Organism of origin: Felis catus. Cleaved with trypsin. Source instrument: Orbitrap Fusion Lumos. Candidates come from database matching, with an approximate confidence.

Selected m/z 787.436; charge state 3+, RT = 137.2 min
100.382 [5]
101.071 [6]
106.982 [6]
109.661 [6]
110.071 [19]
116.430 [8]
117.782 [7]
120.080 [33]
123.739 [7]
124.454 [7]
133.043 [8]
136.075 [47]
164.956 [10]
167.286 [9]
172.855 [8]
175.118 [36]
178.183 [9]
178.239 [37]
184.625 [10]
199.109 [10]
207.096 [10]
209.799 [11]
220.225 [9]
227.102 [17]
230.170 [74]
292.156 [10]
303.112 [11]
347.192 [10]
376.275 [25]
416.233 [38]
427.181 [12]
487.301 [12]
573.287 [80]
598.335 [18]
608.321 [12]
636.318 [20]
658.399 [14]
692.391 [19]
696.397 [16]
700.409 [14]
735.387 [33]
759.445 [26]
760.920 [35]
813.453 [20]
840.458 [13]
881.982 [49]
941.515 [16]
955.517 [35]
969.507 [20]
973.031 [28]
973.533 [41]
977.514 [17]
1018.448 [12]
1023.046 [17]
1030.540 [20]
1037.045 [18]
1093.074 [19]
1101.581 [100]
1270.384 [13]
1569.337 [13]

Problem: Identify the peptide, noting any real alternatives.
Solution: [TMT6plex]-ADGYVLEGK[TMT6plex]ELEFYLR - high

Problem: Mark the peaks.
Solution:
y1 175.118
y4 598.335
y6 840.458
y7 969.507
y9++ 692.391
y11++ 813.453
y14++ 973.031
y15++ 1030.540
b2 416.233
b4 636.318
b5 735.387
b7 977.514
b9++ 696.397
b10++ 760.920
b12++ 881.982
b13++ 955.517
b14++ 1037.045
a4 608.321
imm(F) 120.080
imm(Y) 136.075
whole tag 230.170
y14++ 13C 973.533